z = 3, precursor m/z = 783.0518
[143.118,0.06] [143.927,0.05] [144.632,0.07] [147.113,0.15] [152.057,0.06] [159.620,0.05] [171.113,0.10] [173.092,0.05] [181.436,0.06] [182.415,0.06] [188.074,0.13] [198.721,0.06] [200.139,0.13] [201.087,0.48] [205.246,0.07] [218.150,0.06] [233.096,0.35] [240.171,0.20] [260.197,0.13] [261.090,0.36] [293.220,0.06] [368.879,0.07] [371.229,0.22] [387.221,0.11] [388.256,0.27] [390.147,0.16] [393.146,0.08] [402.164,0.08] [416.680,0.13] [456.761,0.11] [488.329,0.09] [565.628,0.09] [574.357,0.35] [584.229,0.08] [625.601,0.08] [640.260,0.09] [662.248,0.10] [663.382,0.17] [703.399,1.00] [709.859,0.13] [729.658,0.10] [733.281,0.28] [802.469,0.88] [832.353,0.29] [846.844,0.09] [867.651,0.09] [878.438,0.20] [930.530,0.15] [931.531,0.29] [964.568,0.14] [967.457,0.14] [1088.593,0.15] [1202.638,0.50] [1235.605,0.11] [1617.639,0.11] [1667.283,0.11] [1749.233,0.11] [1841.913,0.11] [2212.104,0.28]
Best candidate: MESADQAVAELNGTQVESVQLK
Probability correct: 99%
Modified residues: none
Elemental formula: C97H163N27O38S
Monoisotopic mass: 2346.1373 Da
Mass error: -1.6 ppm
Matched intensity: 59%
From protein: Negative elongation factor E (Nelfe, P19426)
Organism: Mus musculus
Precursor neutral mass: 2346.134 Da
Ion assignments:
mz,ion
147.113,y1
260.197,y2
388.256,y3
574.357,y5
703.399,y6
802.469,y7
930.530,y8
1088.593,y10
1202.638,y11
261.090,b2
662.248,b6
733.281,b7
832.353,b8
371.229,y3-17
456.761,y8-18^2
233.096,a2
143.118,int. AV-28
171.113,int. AV
173.092,int. AE-28
201.087,int. AE
402.164,int. SADQ

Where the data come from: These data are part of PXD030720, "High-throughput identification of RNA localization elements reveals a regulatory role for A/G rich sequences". Taxonomy: Mus musculus. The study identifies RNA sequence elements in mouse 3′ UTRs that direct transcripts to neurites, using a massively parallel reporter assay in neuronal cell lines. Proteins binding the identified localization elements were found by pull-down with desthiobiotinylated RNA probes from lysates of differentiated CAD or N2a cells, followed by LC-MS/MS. The protease used was trypsin. Instrument for these spectra: Q Exactive HF. Fragments with a clear isotope pattern were recalculated as singly charged ions.